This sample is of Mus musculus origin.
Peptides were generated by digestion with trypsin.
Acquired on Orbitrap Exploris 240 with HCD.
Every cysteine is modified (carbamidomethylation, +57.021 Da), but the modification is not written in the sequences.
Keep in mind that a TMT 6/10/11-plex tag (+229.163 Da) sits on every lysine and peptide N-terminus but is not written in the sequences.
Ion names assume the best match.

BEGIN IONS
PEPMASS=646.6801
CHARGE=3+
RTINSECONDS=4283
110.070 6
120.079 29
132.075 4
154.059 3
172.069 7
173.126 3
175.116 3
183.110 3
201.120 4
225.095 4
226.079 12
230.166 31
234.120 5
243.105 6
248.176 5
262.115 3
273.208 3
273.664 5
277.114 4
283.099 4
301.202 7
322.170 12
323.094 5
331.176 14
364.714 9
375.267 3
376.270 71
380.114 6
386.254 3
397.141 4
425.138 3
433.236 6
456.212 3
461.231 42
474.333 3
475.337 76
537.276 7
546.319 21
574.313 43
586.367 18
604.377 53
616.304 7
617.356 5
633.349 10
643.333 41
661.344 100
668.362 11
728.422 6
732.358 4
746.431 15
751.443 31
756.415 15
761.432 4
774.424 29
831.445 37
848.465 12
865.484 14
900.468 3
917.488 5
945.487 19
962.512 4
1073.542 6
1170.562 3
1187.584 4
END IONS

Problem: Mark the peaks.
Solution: y1 +K at 376.270 | y2 +V at 475.337 | y3 +E at 604.377 | y4 +F at 751.443 | y5 +N at 865.484 | b1 +A at 301.202 | b2 +C at 461.231 | b3 +I at 574.313 | b4 +S at 661.344 | b5 +I at 774.424 | b6 +G at 831.445 | b7 +N at 945.487 | b8 +Q at 1073.542 | b9 +N at 1187.584 | y3-H2O at 586.367 | y5-NH3 at 848.465 | b4-H2O at 643.333 | b5-H2O at 756.415 | b9-NH3 at 1170.562 | a1 at 273.208 | a2 at 433.236 | a3 at 546.319 | a4 at 633.349 | a5 at 746.431 | a7 at 917.488 | internal-GN at 172.069 | internal-IS-CO at 173.126 | internal-IS-H2O at 183.110 | internal-IS at 201.120 | internal-NF-CO at 234.120 | internal-NQ at 243.105 | internal-NF at 262.115 | internal-FE at 277.114 | immonium F at 120.079 | cleaved tag at 230.166

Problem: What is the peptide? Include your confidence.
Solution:
1) ACISIGNQNFEVK - confident, 99%

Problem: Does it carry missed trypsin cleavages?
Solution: No.

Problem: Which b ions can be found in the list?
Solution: b1, b2, b3, b4, b5, b6, b7, b8 and b9.

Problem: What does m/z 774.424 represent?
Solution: It is b5 at m/z 774.424: the first 5 residues (ACISI), charge 1+.

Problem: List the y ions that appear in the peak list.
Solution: y1, y2, y3, y4 and y5.